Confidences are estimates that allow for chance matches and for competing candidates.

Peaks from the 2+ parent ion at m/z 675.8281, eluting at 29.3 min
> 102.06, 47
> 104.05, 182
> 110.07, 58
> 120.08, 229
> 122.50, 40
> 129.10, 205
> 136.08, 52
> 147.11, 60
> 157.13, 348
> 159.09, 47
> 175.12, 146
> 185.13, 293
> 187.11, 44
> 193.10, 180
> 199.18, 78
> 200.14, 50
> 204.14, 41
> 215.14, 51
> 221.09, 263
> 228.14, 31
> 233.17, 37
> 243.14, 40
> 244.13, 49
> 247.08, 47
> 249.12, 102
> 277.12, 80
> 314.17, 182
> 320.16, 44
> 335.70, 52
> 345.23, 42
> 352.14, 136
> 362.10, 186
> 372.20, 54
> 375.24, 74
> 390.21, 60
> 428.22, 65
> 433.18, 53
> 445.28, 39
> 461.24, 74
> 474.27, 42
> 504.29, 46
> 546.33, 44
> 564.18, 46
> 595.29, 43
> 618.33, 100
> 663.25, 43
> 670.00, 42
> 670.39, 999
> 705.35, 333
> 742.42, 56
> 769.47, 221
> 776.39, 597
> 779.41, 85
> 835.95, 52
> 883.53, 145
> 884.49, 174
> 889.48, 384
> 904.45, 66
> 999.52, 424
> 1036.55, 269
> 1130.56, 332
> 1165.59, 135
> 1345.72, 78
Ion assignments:
- 175.12: y1 +R
- 345.23: y3 +AV
- 474.27: y4 +E
- 670.39: y6 +PV
- 335.70: y6²⁺
- 769.47: y7 +V
- 884.49: y8 +D
- 999.52: y9 +D
- 352.14: b3 +GFM[Oxidation]
- 564.18: b5-H2O
- 663.25: b6-H2O
- 102.06: imm(E)
- 104.05: imm(M)
- 120.08: imm(F)
Possible identities:
  GFM[Oxidation]DDVPVEAVR | 99%
PTMs: oxidation on M3 | Elemental formula: C58H91N15O20S | Explained intensity: 32% | Source protein: ATP synthase subunit alpha (atpA, A0A4P6HP40) | Position in protein: 443-454 | Measured neutral mass: 1349.642 Da
Probable second peptide in the scan: ALEFLASNESLR (2+, m/z 675.36): b2 185.13, b3 314.17, y3 375.24, b4 461.24, y5 618.33, y6 705.35, y7 776.39, y8 889.48, y9 1036.55, y10 1165.59

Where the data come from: Sample conditions: material: cells; genotype: wild type; treatment: electron donor: ethanol; dose: 20 mM; medium: sulfate basal medium with cobalt and vitamin B12; time: mid-exponential phase. The peptides come from proteins digested with trypsin. The spectra come from Orbitrap Exploris 480, and fragmentation was by HCD.